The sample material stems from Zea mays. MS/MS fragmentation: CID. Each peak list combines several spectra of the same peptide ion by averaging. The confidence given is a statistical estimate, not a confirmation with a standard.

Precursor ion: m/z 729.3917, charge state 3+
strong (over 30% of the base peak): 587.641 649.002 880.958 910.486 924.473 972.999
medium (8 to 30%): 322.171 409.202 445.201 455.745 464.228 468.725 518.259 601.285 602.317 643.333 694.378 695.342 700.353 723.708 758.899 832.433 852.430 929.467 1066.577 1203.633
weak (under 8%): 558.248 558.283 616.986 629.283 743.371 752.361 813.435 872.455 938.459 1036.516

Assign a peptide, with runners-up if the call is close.
#1 QLPSPFEALHGVPLVHESTK	0.99

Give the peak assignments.
y4	464.23
y5 +H	601.29
y6 +V	700.35
y7 +L	813.44
y8 +P	910.49
y8++	455.75
y10 +GV	1066.58
y11 +H	1203.63
y11++	602.32
y13++ +AL	694.38
y14++ +E	758.90
y15++ +F	832.43
y16++ +P	880.96
y17++ +S	924.47
y18++ +P	973.00
y18+++	649.00
b3-NH3	322.17
b4-NH3	409.20
precursor-NH3+++	723.71
int PFEA	445.20
int PSPFE	558.25
int PFEAL	558.28
int PSPFEA	629.28
int PFEALH	695.34